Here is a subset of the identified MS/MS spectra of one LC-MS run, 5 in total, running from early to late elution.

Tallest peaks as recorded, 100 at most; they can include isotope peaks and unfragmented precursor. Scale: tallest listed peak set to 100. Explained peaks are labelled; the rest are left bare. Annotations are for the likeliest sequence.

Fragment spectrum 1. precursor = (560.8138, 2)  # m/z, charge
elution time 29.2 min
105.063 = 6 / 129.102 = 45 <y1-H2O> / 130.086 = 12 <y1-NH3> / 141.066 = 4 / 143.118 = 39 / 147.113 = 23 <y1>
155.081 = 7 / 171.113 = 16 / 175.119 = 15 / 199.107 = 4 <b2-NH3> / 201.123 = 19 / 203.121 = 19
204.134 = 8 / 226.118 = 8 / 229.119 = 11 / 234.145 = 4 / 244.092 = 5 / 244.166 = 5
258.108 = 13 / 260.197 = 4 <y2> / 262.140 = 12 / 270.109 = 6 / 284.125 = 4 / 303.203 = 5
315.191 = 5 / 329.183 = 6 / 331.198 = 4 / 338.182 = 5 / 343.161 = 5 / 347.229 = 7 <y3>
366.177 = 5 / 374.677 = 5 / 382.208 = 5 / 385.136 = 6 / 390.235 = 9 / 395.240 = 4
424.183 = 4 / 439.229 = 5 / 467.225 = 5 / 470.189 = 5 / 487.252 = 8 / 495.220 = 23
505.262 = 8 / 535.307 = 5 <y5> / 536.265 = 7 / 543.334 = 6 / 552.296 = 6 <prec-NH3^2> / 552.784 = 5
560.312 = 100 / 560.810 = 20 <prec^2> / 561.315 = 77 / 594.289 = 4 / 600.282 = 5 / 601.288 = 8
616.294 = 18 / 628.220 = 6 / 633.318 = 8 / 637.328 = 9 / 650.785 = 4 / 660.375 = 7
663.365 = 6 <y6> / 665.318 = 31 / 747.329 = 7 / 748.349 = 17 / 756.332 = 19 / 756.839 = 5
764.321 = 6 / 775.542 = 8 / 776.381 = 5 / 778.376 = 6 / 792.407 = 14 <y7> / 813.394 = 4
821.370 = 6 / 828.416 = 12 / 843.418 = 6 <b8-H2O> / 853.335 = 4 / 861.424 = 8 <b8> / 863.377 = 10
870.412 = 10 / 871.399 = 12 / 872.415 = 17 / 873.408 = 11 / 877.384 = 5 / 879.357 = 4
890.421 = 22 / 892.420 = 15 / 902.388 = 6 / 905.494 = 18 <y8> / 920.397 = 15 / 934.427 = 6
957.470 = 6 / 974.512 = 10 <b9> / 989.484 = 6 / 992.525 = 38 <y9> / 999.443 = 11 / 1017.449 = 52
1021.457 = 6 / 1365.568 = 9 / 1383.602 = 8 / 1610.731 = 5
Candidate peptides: {"KSLEQSTSIK": 0.99}
Calculated monoisotopic mass: 1119.6136 Da | Error: -0.5 ppm

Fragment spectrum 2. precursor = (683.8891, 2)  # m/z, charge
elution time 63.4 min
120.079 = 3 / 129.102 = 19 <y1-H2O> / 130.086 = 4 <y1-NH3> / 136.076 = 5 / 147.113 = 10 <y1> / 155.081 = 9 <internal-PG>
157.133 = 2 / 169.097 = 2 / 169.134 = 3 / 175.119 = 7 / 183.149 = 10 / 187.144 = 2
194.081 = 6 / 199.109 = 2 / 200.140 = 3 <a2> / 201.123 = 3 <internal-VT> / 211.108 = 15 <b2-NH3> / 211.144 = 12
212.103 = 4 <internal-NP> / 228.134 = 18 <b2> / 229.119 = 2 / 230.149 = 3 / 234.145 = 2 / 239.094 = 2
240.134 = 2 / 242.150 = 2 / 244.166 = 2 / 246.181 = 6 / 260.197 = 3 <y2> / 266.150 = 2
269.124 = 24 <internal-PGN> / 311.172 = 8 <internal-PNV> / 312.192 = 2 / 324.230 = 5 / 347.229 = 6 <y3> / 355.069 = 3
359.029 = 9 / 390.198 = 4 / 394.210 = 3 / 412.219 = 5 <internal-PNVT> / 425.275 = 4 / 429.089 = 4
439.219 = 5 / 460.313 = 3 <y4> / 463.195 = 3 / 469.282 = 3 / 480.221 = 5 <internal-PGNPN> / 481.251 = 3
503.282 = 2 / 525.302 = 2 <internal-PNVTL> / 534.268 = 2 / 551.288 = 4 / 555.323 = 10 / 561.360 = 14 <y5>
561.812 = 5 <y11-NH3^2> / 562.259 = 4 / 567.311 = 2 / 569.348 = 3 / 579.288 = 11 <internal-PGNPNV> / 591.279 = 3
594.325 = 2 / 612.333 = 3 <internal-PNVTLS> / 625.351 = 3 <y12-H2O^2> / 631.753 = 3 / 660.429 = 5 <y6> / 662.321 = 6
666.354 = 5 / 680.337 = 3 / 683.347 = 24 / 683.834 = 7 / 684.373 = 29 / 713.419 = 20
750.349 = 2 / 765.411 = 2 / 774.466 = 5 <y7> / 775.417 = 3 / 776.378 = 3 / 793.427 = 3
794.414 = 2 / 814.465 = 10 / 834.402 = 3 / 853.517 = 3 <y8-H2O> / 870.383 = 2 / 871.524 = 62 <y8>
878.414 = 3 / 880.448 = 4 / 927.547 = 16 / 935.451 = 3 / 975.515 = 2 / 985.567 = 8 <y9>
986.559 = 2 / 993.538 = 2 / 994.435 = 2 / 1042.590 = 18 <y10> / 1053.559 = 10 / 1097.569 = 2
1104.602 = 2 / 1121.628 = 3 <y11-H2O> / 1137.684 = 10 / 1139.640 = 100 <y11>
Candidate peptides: {"VQPGNPNVTLSLK": 0.99}
Calculated monoisotopic mass: 1365.7616 Da | Error: +1.5 ppm
Further peaks fit a co-eluting peptide: KTPIITPLINEK, 2+, precursor 683.92. Ions: b2 230.149, y3 390.198, y4 503.282, y6 713.419, y7 814.465, y8 927.547, y10 1137.684

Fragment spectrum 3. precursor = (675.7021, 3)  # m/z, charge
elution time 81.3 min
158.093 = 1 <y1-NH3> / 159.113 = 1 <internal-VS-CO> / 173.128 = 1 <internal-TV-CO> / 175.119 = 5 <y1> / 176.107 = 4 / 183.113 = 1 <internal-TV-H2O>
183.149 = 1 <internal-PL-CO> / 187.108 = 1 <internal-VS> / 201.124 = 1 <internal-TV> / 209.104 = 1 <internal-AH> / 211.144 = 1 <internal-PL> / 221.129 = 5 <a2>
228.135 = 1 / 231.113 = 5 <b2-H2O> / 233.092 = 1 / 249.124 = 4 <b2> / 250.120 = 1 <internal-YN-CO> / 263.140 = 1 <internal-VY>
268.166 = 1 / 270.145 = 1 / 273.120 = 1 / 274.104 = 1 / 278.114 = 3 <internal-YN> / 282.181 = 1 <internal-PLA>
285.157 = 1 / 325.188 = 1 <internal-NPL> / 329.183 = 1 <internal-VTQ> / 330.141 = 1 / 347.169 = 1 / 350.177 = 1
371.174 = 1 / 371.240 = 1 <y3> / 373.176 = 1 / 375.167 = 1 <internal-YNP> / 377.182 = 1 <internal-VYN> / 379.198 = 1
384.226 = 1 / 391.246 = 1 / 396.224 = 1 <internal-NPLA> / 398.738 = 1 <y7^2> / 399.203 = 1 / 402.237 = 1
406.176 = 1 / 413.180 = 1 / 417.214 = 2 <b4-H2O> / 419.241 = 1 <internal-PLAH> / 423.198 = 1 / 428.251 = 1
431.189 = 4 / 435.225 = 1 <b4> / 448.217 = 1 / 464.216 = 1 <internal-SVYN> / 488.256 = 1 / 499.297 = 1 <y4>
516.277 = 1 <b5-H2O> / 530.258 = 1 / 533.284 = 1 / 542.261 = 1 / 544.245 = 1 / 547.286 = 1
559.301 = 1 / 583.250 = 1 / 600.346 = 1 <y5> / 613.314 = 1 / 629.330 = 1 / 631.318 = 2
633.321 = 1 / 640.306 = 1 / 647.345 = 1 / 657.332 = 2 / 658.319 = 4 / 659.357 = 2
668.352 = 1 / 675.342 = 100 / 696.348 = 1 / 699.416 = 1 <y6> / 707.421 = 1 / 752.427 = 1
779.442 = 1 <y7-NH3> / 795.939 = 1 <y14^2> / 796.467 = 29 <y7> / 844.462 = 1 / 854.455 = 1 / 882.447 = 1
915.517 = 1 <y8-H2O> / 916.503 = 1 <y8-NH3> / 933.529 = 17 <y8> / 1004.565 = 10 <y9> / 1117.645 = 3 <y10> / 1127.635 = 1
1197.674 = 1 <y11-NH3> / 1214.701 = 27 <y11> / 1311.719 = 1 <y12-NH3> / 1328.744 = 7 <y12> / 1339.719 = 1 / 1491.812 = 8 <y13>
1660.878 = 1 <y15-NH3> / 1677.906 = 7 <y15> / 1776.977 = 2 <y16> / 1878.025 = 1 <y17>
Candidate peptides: {"FTVSVYNPLAHPVTQPVR": 0.99}
Calculated monoisotopic mass: 2024.0843 Da | Error: +0.1 ppm

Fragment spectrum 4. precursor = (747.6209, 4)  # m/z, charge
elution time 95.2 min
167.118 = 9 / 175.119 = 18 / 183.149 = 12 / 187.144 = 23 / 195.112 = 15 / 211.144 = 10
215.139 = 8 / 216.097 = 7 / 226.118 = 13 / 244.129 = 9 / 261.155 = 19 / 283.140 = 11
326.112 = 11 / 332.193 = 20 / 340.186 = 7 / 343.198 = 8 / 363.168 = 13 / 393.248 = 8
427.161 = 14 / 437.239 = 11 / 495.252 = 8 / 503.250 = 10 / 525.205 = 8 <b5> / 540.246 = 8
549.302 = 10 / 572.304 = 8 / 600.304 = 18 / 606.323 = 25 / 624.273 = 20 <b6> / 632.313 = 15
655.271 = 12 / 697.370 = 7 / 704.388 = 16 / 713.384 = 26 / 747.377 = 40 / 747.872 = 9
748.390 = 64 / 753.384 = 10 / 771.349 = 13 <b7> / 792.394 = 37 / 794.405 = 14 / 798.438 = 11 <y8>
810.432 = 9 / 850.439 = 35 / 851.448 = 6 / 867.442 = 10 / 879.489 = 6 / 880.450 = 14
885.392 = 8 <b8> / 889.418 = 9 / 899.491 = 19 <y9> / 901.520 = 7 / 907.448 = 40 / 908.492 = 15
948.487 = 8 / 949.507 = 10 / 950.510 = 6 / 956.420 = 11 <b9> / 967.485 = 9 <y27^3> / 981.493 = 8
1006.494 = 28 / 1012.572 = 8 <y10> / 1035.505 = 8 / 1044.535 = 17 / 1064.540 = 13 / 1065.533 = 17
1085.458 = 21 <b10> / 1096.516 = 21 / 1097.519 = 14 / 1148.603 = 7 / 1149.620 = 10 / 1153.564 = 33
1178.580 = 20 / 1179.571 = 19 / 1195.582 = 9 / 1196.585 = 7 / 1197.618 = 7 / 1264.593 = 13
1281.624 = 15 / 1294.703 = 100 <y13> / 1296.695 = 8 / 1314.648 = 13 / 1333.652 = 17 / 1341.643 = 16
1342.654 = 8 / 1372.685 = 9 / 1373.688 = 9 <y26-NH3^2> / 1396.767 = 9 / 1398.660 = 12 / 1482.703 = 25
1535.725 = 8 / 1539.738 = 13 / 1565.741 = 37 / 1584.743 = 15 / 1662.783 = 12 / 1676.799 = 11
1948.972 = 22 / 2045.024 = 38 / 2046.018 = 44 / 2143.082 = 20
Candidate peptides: {"SHGQDVFNAEFSQFVPGQLTSSGLGHIK": 0.90}
Calculated monoisotopic mass: 2986.4573 Da | Error: -0.9 ppm

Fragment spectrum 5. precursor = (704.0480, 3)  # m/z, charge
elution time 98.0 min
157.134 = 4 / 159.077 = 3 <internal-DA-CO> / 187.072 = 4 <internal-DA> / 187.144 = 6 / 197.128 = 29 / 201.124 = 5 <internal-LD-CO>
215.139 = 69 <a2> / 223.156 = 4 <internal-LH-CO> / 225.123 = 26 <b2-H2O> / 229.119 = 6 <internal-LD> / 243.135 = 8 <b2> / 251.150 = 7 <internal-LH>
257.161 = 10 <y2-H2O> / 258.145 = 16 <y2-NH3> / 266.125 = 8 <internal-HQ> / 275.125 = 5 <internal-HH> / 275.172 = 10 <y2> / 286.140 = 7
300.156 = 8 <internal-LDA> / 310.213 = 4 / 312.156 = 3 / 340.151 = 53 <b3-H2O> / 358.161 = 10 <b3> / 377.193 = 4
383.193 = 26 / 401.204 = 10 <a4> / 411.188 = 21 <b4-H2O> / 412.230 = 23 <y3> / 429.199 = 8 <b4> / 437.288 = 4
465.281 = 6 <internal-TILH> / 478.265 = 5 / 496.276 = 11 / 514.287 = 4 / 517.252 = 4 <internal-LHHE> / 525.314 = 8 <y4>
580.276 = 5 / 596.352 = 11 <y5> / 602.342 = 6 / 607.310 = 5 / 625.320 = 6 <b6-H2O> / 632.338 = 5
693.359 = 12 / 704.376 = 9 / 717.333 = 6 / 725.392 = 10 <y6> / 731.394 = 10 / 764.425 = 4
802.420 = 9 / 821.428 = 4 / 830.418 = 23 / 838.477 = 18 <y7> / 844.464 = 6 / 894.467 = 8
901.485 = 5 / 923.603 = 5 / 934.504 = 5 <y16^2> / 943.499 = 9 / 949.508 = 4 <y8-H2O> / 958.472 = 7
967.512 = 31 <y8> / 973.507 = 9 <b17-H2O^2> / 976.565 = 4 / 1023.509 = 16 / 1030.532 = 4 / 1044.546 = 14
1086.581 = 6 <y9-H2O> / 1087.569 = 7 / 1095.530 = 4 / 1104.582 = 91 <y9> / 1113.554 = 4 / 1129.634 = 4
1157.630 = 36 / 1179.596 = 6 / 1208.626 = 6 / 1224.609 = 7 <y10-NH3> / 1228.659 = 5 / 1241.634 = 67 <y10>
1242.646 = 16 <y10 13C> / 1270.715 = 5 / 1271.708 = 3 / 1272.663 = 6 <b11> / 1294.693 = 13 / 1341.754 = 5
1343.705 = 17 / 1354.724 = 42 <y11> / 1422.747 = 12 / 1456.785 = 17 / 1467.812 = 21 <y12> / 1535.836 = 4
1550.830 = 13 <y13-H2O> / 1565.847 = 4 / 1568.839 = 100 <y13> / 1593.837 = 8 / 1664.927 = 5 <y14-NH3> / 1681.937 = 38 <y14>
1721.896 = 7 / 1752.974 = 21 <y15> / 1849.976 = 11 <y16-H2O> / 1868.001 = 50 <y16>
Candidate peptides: {"ELDAITILHHELEALHQK": 0.99}
Calculated monoisotopic mass: 2109.1219 Da | Error: +0.2 ppm

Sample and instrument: The sample: organism: Cuerna striata; material: spermatostyles (pooled from several males); extract: SDS-PAGE gel slice, in-gel tryptic digest; fraction: gel slice 2. Proteins were subjected to digestion with trypsin. Recorded on Orbitrap Fusion Lumos.